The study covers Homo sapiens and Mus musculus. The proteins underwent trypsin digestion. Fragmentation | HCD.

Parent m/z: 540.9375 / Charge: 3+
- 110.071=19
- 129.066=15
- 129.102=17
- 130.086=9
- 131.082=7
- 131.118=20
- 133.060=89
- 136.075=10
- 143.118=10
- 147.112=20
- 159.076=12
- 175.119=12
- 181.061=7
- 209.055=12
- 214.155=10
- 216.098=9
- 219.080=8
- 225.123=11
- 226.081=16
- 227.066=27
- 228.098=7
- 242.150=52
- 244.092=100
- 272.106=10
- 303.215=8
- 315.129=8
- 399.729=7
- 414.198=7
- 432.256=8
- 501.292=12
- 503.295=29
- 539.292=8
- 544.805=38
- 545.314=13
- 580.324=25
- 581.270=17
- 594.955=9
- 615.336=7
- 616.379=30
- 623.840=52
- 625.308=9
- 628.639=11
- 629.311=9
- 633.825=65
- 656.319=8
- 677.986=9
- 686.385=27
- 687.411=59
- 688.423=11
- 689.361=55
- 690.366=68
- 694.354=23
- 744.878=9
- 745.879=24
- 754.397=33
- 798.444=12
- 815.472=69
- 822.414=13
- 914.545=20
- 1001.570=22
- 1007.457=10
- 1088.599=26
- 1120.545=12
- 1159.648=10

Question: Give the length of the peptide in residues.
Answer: 15 residues.

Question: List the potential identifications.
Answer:
1. DQMSASSVQALAERK (confidence 0.99)

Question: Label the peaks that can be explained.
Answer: {"y1-H2O": 129.102, "y1-NH3": 130.086, "SA-CO internal": 131.082, "y1": 147.112, "SA internal": 159.076, "a2": 216.098, "MS internal": 219.080, "b2-H2O": 226.081, "b2-NH3": 227.066, "b2": 244.092, "y2": 303.215, "y7-NH3^2": 399.729, "y3": 432.256, "y9^2": 501.292, "y4": 503.295, "y10^2": 544.805, "y11^2": 580.324, "y12-NH3^2": 615.336, "y5": 616.379, "y12^2": 623.840, "y6": 687.411, "y13^2": 689.361, "y14-NH3^2": 744.878, "y7-NH3": 798.444, "y7": 815.472, "y8": 914.545, "y9": 1001.570, "y10": 1088.599, "y11": 1159.648}

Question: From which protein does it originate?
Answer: Syntaxin-6 (Stx6, Q9JKK1, Mus musculus), residues 104 to 118.

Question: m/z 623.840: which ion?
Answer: m/z 623.840 corresponds to y12^2, i.e. the last 12 residues (SASSVQALAERK), charge 2+.

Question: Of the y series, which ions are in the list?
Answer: y1, y2, y3, y4, y5, y6, y7, y8, y9, y10, y11, y12 and y13.